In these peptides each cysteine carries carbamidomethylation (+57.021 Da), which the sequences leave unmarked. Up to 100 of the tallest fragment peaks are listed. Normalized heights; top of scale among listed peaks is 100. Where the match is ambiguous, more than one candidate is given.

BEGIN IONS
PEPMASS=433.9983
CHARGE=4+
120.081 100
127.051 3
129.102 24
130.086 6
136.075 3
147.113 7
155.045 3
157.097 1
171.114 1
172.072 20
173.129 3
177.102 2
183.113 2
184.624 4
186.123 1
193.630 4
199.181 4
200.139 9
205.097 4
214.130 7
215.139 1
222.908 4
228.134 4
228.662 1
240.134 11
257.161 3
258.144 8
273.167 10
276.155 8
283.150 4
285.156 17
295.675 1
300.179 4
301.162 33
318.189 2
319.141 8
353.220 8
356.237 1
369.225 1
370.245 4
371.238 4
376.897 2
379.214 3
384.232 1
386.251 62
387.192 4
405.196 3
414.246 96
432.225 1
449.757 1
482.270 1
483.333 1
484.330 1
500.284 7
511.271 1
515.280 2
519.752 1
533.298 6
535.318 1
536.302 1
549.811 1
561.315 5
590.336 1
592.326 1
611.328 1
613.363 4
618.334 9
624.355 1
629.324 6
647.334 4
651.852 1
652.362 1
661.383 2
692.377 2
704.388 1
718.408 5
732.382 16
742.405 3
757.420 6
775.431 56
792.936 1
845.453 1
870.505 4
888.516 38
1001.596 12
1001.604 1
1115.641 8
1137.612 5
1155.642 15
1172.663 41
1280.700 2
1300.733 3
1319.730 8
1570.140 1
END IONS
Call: none found
Precursor neutral mass: 1731.964 Da

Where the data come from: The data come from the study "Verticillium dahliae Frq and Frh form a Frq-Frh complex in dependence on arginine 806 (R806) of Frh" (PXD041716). Organism: Verticillium dahliae JR2. Sample details: strain: JR2; material: mycelium; medium: simulated xylem medium; time: 2 days; extract: GFP pull-down eluate. Protease used: trypsin. Measured on Q Exactive HF. The software merged each recognised isotope cluster into one peak at charge 1.